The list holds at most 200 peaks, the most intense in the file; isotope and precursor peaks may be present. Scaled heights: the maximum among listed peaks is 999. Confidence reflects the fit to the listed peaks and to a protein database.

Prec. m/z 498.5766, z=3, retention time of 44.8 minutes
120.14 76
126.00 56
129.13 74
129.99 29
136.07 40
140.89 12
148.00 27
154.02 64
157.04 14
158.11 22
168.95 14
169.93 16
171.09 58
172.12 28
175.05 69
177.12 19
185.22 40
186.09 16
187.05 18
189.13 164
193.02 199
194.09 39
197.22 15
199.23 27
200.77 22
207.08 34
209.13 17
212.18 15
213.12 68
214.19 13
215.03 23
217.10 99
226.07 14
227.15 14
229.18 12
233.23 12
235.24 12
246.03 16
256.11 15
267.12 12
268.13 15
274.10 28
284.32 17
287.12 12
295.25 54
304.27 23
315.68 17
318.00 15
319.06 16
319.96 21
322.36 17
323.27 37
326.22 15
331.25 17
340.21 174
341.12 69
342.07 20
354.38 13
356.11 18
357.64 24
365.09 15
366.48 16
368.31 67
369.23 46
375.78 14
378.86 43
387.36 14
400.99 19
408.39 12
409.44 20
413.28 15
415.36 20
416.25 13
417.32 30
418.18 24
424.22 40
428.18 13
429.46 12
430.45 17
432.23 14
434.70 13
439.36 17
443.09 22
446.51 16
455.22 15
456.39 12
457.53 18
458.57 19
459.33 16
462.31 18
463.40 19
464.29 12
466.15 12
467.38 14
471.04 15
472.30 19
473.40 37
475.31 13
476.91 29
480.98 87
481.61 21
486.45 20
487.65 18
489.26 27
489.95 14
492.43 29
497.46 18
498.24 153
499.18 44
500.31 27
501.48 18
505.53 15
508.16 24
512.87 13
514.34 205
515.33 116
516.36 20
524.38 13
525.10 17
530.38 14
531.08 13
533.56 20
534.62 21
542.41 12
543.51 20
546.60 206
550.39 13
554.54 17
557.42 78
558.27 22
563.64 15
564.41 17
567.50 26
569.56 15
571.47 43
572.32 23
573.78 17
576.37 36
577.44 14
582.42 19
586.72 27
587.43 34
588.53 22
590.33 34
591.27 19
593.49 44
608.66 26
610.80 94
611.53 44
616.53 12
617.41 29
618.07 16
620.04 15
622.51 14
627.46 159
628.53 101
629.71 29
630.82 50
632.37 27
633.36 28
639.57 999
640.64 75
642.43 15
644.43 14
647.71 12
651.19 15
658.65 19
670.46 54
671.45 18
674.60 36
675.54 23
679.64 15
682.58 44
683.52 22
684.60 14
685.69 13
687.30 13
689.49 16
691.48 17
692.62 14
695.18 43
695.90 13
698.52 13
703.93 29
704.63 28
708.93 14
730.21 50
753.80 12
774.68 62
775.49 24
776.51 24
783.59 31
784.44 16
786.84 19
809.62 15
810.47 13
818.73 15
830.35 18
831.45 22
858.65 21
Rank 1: SEGEMLRTPNFGR (99%)
Modifications: none; Chemical formula: C62H100N20O21S; Theoretical neutral mass: 1492.7093 Da; Intensity explained: 26%; Bond coverage: 6 of 12; Taxon: Methylorubrum extorquens; Neutral mass: 1492.708 Da
Annotation:
- 120.14: imm(F)
- 175.05: y1
- 189.13: a2
- 217.10: b2
- 274.10: b3
- 480.98: y8^2
- 546.60: y9^2
- 590.33: y5
- 610.80: y10^2
- 639.57: y11^2

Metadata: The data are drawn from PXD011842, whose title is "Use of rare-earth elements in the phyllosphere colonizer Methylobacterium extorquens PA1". Sample organism: Methylorubrum extorquens PA1. Experimental condition: strain: PA1; material: bacterial cells. Digestion enzyme: trypsin. Mass spectrometer Orbitrap Fusion, fragmentation HCD. MS2 resolution: low (0.5 m/z tolerance).